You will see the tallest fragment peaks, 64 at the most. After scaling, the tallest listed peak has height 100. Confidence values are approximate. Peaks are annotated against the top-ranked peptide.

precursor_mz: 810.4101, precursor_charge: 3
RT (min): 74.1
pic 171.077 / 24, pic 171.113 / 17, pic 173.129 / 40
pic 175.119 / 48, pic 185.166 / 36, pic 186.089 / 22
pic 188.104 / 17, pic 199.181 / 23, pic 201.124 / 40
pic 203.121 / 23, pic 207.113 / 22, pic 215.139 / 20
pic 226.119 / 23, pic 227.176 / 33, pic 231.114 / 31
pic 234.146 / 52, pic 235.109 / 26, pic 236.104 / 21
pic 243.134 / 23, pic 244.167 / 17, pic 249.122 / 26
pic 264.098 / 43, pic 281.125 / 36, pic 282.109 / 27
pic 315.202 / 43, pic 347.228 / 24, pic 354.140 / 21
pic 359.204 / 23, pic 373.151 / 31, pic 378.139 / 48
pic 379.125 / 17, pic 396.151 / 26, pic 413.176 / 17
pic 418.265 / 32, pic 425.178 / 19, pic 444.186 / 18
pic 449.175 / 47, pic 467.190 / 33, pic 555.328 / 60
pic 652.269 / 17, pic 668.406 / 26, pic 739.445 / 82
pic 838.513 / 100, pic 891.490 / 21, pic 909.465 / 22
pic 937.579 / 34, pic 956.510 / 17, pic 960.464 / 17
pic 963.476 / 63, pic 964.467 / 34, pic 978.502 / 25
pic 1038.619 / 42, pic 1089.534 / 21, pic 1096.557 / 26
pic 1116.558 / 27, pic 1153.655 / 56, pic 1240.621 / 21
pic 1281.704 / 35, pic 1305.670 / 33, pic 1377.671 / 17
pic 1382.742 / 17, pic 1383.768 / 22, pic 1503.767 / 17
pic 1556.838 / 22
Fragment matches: {"234.146": "y2 +SK", "347.228": "y3 +L", "418.265": "y4 +A", "555.328": "y5 +H", "668.406": "y6 +L", "739.445": "y7 +A", "838.513": "y8 +V", "937.579": "y9 +V", "1038.619": "y10 +T", "1153.655": "y11 +D", "1281.704": "y12 +Q", "1382.742": "y13 +T", "1556.838": "y15 +SS", "909.465": "y18 2+ +GGF", "171.077": "b1 +(+42.01)-Q", "413.176": "b3 +QN", "201.124": "y4-NH3 2+", "281.125": "b2-H2O", "282.109": "b2-NH3", "396.151": "b3-NH3", "467.190": "b4-NH3", "652.269": "b6-NH3", "1089.534": "b21-H2O 2+", "171.113": "int VA", "186.089": "int NA", "207.113": "int FS-CO", "235.109": "int FS"}
Best candidate: (+42.01)-QQNAQGGFSSTQDTVVALHALSK (likely)
Precursor neutral mass: 2428.208 Da

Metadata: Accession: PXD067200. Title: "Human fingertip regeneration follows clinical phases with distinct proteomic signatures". Species sampled: Homo sapiens. Sample details: material: wound fluid; clinical group: fingertip amputation wound; treatment: silicone finger cap. Digestion enzyme: trypsin. Source instrument: Q Exactive HF.